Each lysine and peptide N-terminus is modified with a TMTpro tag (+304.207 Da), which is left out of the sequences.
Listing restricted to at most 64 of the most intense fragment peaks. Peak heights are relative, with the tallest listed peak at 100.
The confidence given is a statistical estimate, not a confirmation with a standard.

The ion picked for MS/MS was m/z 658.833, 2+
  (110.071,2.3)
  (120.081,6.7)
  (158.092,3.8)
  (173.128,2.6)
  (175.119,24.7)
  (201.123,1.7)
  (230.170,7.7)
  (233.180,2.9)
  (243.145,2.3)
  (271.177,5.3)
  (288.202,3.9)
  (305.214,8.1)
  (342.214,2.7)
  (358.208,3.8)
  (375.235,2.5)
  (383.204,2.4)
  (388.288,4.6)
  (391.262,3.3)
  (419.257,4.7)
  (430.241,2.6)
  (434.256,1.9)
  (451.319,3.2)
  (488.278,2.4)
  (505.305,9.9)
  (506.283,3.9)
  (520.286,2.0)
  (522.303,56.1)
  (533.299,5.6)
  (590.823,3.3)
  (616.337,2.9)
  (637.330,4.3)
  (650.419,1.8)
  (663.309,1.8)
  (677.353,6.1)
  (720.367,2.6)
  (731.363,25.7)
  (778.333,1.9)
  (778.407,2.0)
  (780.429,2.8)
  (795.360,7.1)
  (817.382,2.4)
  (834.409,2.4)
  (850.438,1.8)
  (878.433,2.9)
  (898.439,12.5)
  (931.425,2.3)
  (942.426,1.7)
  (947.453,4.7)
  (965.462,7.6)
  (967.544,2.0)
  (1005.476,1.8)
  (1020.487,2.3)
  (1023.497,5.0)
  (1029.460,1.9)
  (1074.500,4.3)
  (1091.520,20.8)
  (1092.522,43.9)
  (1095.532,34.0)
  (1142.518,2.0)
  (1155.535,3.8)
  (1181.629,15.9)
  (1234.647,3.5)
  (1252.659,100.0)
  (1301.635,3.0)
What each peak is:
m/z 522.303: y4
m/z 731.363: b4-CH4SO
m/z 175.119: y1
m/z 505.305: a2
m/z 305.214: tag ion
m/z 965.462: b6-CH4SO
m/z 795.360: b4
m/z 120.081: imm F
m/z 533.299: b2
m/z 271.177: y2-NH3
m/z 419.257: b1
m/z 637.330: y5
m/z 288.202: y2
m/z 158.092: y1-NH3
m/z 358.208: y3-NH3
m/z 391.262: a1
m/z 616.337: b3-CH4SO
m/z 878.433: b5-CH4SO
m/z 720.367: y6-CH4SO
m/z 375.235: y3
m/z 834.409: y7-CH4SO
m/z 778.333: b4-NH3
m/z 1029.460: b6
m/z 663.309: b3-NH3
m/z 942.426: b5
Best candidate: NNM[+15.9949]DFSIR (99%)
Modifications: oxidation on M3 | Formula: C49[13C]7H90N14[15N]2O18S | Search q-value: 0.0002 | Order taken from the database: none

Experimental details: Sample organism: Mus musculus. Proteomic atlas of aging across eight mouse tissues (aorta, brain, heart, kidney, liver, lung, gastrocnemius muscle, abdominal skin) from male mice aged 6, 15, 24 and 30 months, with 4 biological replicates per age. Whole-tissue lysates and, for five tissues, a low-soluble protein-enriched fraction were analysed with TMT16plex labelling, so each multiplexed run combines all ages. Sample details: strain: C57BL/6J; genotype: wild type; mixed in run: ages 6, 15, 24 and 30 months. Cleaved with trypsin. The mass spectrometer used for acquisition was Orbitrap Fusion Lumos.